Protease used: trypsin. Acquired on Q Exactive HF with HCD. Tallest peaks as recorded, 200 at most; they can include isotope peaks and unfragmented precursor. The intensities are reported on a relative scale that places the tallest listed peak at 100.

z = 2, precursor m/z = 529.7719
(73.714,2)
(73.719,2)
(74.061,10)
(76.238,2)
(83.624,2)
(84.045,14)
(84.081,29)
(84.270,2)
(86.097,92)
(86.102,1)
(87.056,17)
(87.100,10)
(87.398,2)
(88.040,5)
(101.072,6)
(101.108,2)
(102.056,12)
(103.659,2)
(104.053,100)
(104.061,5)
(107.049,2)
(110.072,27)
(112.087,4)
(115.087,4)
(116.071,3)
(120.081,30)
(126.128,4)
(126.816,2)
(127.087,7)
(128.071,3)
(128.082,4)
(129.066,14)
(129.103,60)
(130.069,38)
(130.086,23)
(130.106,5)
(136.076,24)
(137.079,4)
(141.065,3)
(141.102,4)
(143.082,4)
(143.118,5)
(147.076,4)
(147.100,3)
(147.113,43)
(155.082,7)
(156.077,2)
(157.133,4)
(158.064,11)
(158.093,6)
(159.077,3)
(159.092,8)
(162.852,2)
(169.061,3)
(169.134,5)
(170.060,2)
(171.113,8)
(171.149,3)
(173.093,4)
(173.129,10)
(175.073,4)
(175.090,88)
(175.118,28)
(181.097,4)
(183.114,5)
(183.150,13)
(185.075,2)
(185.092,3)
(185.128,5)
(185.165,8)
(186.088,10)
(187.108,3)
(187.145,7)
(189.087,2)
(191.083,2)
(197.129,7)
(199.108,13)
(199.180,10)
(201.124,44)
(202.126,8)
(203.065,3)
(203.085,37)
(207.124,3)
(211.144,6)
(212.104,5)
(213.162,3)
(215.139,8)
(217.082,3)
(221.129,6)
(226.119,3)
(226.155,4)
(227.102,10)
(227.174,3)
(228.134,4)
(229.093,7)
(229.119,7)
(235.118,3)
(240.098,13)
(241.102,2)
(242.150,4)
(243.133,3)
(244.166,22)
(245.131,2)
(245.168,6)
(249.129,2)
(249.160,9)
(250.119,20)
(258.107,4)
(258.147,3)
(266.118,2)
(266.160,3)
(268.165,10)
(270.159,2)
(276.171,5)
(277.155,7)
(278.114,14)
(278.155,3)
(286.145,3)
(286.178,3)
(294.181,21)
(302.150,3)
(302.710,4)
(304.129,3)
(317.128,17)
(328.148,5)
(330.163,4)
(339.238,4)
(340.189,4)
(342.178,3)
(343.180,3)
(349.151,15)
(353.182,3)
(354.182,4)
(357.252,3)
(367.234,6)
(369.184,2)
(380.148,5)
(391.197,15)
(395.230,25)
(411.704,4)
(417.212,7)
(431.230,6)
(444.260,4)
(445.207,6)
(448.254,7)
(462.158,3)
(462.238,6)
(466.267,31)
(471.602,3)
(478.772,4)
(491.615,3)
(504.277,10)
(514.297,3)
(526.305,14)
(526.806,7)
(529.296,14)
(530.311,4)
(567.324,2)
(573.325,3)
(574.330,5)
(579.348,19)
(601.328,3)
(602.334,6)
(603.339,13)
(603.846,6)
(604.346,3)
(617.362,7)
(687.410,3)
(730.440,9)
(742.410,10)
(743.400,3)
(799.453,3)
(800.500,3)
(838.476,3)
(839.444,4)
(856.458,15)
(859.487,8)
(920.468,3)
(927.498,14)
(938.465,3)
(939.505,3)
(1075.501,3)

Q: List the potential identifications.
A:
#1 MANYIATFK - 0.99

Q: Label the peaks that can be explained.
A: immonium M at 104.053 | immonium L/I at 86.097 | a2 at 175.090 | y1-H2O at 129.103 | y1 at 147.113 | b2 at 203.085 | y4 at 466.267 | immonium F at 120.081 | immonium K-NH3 at 84.081 | y3 at 395.230 | immonium Y at 136.076 | y1-NH3 at 130.086 | y2 at 294.181 | int. NY-CO at 250.119 | y5 at 579.348 | immonium N at 87.056 | b3 at 317.128 | int. NYI at 391.197 | y7 at 856.458 | int. ANY at 349.151 | y8 at 927.498 | int. NY at 278.114 | immonium T at 74.061 | immonium L/I isotope at 87.100 | int. IAT-H2O at 268.165 | int. AN at 186.088 | y6 at 742.410 | int. AT-H2O at 155.082 | y4-H2O at 448.254 | y2-NH3 at 277.155 | int. AN-CO at 158.093 | int. ANYI at 462.238 | y2-H2O at 276.171 | y1-H2O isotope at 130.106 | int. IA at 185.128 | int. AT at 173.093 | int. IA-CO at 157.133 | immonium Y isotope at 137.079 | int. IAT at 286.178 | immonium K at 101.108 | b2-H2O at 185.075
Another precursor seems to contribute: TPELITIDR (2+, m/z 529.30): y1 at 175.118 | b2 at 199.108 | b3 at 328.148 | y4 at 504.277 | y5 at 617.362 | y7 at 859.487